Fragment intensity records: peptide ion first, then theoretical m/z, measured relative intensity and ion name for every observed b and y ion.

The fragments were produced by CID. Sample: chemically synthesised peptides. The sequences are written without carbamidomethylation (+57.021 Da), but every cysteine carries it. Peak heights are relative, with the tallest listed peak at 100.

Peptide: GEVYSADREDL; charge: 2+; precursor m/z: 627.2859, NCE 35
187.071 6 b2
247.129 10 y2
286.140 33 b3
376.171 3 y3
403.188 2 y7^2+
449.203 16 b4
484.720 11 y8^2+
504.225 2 b9^2+
532.273 13 y4
534.254 39 y9^2+
536.235 15 b5
561.739 65 b10^2+
607.272 8 b6
647.299 40 y5
718.337 47 y6
722.299 7 b7
805.369 100 y7
878.400 15 b8
968.432 77 y8
1007.443 24 b9
1067.500 12 y9
1122.470 13 b10

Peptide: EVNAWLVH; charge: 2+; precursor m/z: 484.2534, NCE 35
156.077 8 y1
229.118 6 b2
255.145 16 y2
343.161 2 b3
368.229 100 y3
370.198 11 y6^2+
414.198 4 b4
554.309 90 y4
600.278 3 b5
625.346 12 y5
713.362 1 b6
739.389 21 y6
812.430 3 b7

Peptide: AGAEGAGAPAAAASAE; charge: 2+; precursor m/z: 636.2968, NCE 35
200.103 2 b3
219.098 7 y2
306.130 11 y3
329.146 5 b4
377.167 11 y4
386.167 2 b5
448.204 12 y5
457.204 14 b6
514.226 11 b7
519.241 18 y6
585.263 82 b8
590.278 32 y7
682.315 4 b9
687.331 100 y8
753.353 12 b10
758.368 11 y9
815.389 16 y10
824.390 12 b11
886.427 5 y11
895.427 18 b12
943.448 12 y12
966.464 23 b13
1053.496 16 b14
1124.533 9 b15

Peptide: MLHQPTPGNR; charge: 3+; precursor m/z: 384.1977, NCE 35
222.122 20 y4^2+
245.132 3 b2
321.172 2 y6^2+
346.183 48 y3
354.679 99 b6^2+
403.205 1 b7^2+
443.236 100 y4
453.731 6 y8^2+
510.249 13 b4
708.350 5 b6

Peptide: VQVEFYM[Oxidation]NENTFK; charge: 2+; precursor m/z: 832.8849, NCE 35
294.181 10 y2
327.203 19 b3
376.682 8 y6^2+
395.229 14 y3
456.245 20 b4
509.272 24 y4
531.732 2 y8^2+
603.314 20 b5
605.266 14 y9^2+
638.314 16 y5
669.787 2 y10^2+
719.321 74 y11^2+
752.357 40 y6
766.377 21 b6
783.351 16 y12^2+
899.393 49 y7
913.412 18 b7
1027.455 6 b8
1062.456 100 y8
1156.498 15 b9
1209.525 87 y9
1270.541 12 b10
1338.567 78 y10
1371.589 13 b11
1437.635 76 y11
1518.657 11 b12

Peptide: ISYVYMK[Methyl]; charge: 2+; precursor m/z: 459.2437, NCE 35
161.128 4 y1
201.123 26 b2
292.169 4 y2
359.186 10 y5^2+
364.187 3 b3
402.702 3 y6^2+
455.232 5 y3
554.301 16 y4
626.318 2 b5
717.364 100 y5
757.359 2 b6
804.396 34 y6

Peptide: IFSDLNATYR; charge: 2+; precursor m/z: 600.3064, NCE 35
175.119 2 y1
261.160 24 b2
338.182 8 y2
348.192 5 b3
439.230 13 y3
463.219 7 b4
470.230 4 y8^2+
510.267 15 y4
543.764 10 y9^2+
576.303 12 b5
624.310 26 y5
690.346 4 b6
737.394 10 y6
761.383 4 b7
852.421 9 y7
862.430 2 b8
939.453 100 y8
1025.494 3 b9
1086.521 5 y9

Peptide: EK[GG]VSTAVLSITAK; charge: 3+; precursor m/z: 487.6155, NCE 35
147.113 1 y1
216.644 1 y4^2+
218.150 4 y2
316.703 33 y6^2+
319.198 8 y3
366.237 36 y7^2+
372.188 2 b2
401.755 23 y8^2+
415.224 37 b7^2+
432.282 29 y4
452.279 3 y9^2+
471.256 47 b3
515.282 17 b9^2+
519.314 100 y5
545.329 2 y11^2+
558.288 6 b4
571.824 2 b10^2+
622.348 9 b11^2+
632.398 88 y6
657.867 3 b12^2+
659.336 4 b5
666.398 1 y12^2+
730.373 36 b6
731.466 53 y7
802.503 2 y8
829.441 25 b7